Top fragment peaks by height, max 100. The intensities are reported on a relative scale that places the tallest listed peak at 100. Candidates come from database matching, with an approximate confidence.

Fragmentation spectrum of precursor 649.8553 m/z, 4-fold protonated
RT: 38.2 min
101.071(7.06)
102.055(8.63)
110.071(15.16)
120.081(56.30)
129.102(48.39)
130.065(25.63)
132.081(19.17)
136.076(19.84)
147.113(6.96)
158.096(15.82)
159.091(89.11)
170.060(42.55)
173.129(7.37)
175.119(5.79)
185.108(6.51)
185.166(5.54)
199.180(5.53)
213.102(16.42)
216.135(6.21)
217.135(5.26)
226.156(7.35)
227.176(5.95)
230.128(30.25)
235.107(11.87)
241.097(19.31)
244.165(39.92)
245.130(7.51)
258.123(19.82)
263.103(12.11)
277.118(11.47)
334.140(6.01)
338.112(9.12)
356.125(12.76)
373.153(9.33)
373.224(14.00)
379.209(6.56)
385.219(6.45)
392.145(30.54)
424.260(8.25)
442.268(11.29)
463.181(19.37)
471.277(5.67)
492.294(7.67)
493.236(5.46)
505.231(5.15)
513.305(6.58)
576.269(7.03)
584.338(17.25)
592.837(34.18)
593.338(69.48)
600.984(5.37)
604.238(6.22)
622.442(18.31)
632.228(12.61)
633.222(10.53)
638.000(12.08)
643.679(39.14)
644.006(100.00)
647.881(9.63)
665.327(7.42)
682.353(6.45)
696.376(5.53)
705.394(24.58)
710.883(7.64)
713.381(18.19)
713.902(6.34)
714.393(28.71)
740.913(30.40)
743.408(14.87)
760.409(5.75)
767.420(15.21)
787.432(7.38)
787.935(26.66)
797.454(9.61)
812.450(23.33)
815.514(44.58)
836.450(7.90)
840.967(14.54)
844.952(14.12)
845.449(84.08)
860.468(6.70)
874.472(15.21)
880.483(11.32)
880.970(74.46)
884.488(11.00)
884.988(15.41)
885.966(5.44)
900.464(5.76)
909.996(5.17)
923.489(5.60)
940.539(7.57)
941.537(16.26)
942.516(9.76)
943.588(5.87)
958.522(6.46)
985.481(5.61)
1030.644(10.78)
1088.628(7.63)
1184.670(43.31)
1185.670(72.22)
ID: QKQPAEFSSLADTYSKPLLIFGR
Estimated confidence: good
Elemental formula: C119H186N30O35; Explained intensity: 17%; Bond coverage: 13 of 22; Protein match: Serine/threonine protein kinase (Amuc_0589, B2UPE9); Protein positions: 792-814; Species: Akkermansia muciniphila; Measured neutral mass: 2595.392 Da; Stretches of unproven order: Q1-Q3, P4-E6, T13-Y14, S15-K16, P17-L19, F21-G22
Assigned peaks: {"a1": 101.071, "Imm-E": 102.055, "b2-H2O 2+": 120.081, "Imm-Y": 136.076, "y1": 175.119, "y3": 379.209, "b3": 385.219, "y4": 492.294, "b9-H2O 2+": 493.236, "y11 2+": 647.881, "b6-NH3": 665.327, "b6": 682.353, "y12 2+": 705.394, "y13 2+": 740.913, "y14 2+": 797.454, "y7": 815.514, "y15 2+": 840.967, "y16 2+": 884.488, "y16 2+ isotope": 884.988, "b9-H2O": 985.481, "y9": 1030.644}
Likely interfering peptide: WADFEIPFKVEAAPTPK (3+), giving y1 147.113, y2 244.165, b2 258.123, b3 373.153, y4 442.268, y5 513.305, y6 584.338, y7 713.381, y8 812.450, y11 1184.670

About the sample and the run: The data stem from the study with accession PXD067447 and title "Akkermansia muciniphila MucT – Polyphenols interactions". Sample organism: Akkermansia muciniphila ATCC BAA-835. Sample conditions: strain: MucT (ATCC BAA-835); material: cells; medium: basal medium; treatment: vehicle control; time: 12 h. Digestion was done with trypsin. Acquisition details: instrument Orbitrap Exploris 480, fragmentation HCD.